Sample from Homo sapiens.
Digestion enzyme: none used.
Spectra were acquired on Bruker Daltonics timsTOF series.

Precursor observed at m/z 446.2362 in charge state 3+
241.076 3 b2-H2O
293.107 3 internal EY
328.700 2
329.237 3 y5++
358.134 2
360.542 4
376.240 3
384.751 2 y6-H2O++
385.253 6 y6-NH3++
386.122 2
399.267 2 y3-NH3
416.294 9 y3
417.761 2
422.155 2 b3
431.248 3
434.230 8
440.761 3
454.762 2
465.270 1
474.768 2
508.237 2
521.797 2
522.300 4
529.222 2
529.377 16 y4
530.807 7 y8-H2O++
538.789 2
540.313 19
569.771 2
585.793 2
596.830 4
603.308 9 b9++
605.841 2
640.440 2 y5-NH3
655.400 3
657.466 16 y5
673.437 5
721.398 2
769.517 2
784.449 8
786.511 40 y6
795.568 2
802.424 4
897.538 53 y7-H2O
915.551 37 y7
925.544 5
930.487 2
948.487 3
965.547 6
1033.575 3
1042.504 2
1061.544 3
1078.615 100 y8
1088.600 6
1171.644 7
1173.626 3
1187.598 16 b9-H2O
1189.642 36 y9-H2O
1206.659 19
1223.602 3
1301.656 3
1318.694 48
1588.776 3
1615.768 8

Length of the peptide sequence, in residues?
The peptide has 10 residues.

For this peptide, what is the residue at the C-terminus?
Leucine or isoleucine, written L/I.

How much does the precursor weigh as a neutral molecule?
1335.687 Da, which is the difference m/z − 1.00728 multiplied by 3.

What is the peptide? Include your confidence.
EEYEEKIRKL, probability 99%